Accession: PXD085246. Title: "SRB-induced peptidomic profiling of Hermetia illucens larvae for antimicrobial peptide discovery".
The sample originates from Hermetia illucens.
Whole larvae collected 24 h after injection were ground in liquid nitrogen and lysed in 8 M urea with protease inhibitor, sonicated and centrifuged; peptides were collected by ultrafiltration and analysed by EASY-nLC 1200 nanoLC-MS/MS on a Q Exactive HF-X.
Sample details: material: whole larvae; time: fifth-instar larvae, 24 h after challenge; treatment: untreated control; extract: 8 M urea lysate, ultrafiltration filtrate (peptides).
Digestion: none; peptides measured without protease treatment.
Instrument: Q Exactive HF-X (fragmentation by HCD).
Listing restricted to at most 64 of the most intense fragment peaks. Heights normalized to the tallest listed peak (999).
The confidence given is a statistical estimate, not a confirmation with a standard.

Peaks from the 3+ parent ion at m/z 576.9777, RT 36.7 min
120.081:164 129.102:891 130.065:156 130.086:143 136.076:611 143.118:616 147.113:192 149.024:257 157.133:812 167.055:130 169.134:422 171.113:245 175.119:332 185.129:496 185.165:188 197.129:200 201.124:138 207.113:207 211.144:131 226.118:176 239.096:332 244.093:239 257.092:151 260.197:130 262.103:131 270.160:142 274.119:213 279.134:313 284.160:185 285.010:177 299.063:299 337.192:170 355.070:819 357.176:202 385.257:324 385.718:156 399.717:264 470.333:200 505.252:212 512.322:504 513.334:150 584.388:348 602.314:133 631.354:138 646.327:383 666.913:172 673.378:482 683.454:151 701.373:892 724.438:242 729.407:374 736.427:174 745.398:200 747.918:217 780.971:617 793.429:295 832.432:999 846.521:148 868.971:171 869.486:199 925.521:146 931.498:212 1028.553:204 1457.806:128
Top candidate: AYNRPVPVSVNRPYP
Probability: 99%
Molecular formula: C79H121N23O21
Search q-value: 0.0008
From protein: Uncharacterized protein (HERILL_LOCUS8684, A0A7R8URU7)
Stretches of unproven order: A1-Y2, N3-R4, P5-V6, N11-P13, Y14-P15
Fragment annotation: 279.13 y2+ +YP; 646.33 y5+ +NRP; 745.40 y6+ +V; 832.43 y7+ +S; 931.50 y8+ +V; 1028.55 y9+ +P; 747.92 y13++; 505.25 b4+; 701.37 b6+ +PV; 399.72 b7++ +P; 207.11 a2+; 673.38 a6+; 284.16 PVS internal; 136.08 Y immonium